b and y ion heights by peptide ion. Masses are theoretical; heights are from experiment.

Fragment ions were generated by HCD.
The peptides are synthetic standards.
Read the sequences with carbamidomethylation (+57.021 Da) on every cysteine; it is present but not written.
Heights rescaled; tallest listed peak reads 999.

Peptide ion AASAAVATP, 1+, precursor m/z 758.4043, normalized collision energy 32
'230.114': 290 = b3
'301.151': 290 = b4
'372.188': 999 = b5
'471.256': 500 = b6
'542.293': 440 = b7
'643.341': 719 = b8

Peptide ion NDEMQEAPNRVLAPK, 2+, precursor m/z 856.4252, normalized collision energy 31
'147.113': 110 = y1
'230.077': 190 = b2
'244.166': 999 = y2
'315.203': 250 = y3
'359.120': 370 = b3
'428.287': 60 = y4
'483.298': 20 = y9(2+)
'490.160': 90 = b4
'593.251': 80 = b10(2+)
'611.849': 30 = y11(2+)
'618.219': 30 = b5
'642.786': 90 = b11(2+)
'677.369': 90 = y12(2+)
'699.328': 30 = b12(2+)
'741.890': 180 = y13(2+)
'747.261': 50 = b6
'799.404': 20 = y14(2+)
'818.299': 30 = b7
'894.552': 430 = y8
'965.589': 270 = y9
'1094.632': 200 = y10
'1185.495': 40 = b10
'1222.690': 140 = y11
'1284.564': 50 = b11
'1353.731': 70 = y12
'1397.648': 180 = b12
'1468.685': 549 = b13

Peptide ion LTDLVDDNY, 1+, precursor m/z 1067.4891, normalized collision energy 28
'215.139': 70 = b2
'296.124': 60 = y2
'330.166': 999 = b3
'411.151': 20 = y3
'443.250': 579 = b4
'526.178': 40 = y4
'542.318': 250 = b5
'625.246': 50 = y5
'657.345': 80 = b6
'738.330': 20 = y6
'772.372': 60 = b7
'886.415': 30 = b8

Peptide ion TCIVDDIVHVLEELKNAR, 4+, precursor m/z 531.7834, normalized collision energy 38
'175.119': 410 = y1
'262.086': 849 = b2
'360.199': 220 = y3
'486.777': 190 = y8(2+)
'488.294': 220 = y4
'536.311': 460 = y9(2+)
'601.378': 220 = y5
'604.841': 969 = y10(2+)
'654.375': 280 = y11(2+)
'710.917': 180 = y12(2+)
'730.421': 170 = y6
'768.431': 240 = y13(2+)
'825.944': 559 = y14(2+)
'859.463': 480 = y7
'875.478': 340 = y15(2+)
'972.547': 999 = y8
'1071.616': 719 = y9
'1208.675': 440 = y10
'1307.743': 170 = y11

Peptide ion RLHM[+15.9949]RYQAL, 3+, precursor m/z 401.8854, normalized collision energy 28
'132.102': 470 = y1
'203.139': 140 = y2
'204.129': 130 = b3(2+)
'270.192': 90 = b2
'277.647': 20 = b4(2+)
'355.698': 130 = b5(2+)
'407.251': 90 = b3
'437.229': 160 = b6(2+)
'501.259': 999 = b7(2+)
'536.777': 390 = b8(2+)
'650.362': 30 = y5
'797.397': 40 = y6